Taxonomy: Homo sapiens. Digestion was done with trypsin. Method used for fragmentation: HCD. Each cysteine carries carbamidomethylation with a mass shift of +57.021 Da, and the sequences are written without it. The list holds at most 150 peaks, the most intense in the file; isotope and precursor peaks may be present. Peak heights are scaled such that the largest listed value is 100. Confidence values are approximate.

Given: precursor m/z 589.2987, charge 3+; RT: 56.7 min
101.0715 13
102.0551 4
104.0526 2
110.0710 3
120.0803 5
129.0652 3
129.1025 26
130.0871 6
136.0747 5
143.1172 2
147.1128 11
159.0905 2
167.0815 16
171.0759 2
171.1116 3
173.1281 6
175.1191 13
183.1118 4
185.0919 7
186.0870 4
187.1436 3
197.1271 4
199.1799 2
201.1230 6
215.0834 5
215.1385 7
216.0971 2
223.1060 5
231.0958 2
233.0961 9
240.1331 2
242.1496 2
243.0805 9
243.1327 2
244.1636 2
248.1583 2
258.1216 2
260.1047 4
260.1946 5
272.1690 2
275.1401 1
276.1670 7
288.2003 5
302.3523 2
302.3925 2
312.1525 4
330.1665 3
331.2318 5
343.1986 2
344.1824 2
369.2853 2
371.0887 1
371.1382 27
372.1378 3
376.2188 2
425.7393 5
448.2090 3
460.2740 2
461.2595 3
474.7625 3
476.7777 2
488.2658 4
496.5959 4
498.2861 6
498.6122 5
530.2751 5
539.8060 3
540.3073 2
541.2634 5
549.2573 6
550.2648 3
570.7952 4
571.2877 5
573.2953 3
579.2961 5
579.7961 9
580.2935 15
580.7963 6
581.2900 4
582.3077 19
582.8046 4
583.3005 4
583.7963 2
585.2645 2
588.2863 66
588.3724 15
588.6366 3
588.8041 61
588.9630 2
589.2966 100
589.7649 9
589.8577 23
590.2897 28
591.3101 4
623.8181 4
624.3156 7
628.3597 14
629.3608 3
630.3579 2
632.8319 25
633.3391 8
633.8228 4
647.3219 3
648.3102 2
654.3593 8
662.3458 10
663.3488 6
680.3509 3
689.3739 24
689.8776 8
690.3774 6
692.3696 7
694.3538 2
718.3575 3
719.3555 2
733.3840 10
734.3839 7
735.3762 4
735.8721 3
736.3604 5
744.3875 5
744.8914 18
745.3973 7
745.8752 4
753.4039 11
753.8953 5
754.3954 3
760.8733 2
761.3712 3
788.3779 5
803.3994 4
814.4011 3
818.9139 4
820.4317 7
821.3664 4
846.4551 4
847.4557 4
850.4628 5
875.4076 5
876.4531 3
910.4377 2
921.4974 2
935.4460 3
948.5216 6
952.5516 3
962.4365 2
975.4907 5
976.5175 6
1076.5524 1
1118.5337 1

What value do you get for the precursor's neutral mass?
Mass (neutral) 1764.874 Da, computed as (m/z − 1.00728) × 3.

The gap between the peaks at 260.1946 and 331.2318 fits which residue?
A residue mass of 71.0371, that of alanine (A), matches the observed gap of 71.0372.

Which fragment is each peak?
Q immonium at 101.0715, a(1) at 102.0551, M immonium at 104.0526, y(1)-H2O at 129.1025, y(1)-NH3 at 130.0871, y(1) at 147.1128, a(2) at 233.0961, b(2)-H2O at 243.0805, y(2) at 260.1946, y(3) at 331.2318, int(QLT) at 343.1986, b(3)-H2O at 371.1382, b(3)-H2O isotope at 372.1378, y(4) at 460.2740, y(8)++ at 474.7625, y(9)-NH3++ at 530.2751, y(5)-H2O at 573.2953, b(10)-H2O++ at 579.2961, y(10)++ at 582.3077, y(10)++ isotope at 582.8046, precursor-H2O+++ at 583.3005, b(5)-H2O at 585.2645, precursor+++ at 589.2966, y(5) at 591.3101, y(11)-H2O++ at 623.8181, y(11)-NH3++ at 624.3156, y(11)++ at 632.8319, y(11)++ isotope at 633.3391, y(12)++ at 689.3739, y(12)++ isotope at 689.8776, y(12)++ 2nd isotope at 690.3774, y(6) at 692.3696, y(13)-H2O++ at 744.3875, y(13)-NH3++ at 744.8914, y(13)-NH3++ isotope at 745.3973, y(13)++ at 753.4039, y(7)-NH3 at 803.3994, y(14)++ at 818.9139, y(7) at 820.4317, y(8) at 948.5216

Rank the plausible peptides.
* EMQLTSQKQTMEALK (0.99)
Apparently also in the isolation window: VTELALTASDR (2+, m/z 588.32): y(1) at 175.1191, b(2) at 201.1230, b(3) at 330.1665, y(6) at 662.3458, y(7) at 733.3840, y(10) at 1076.5524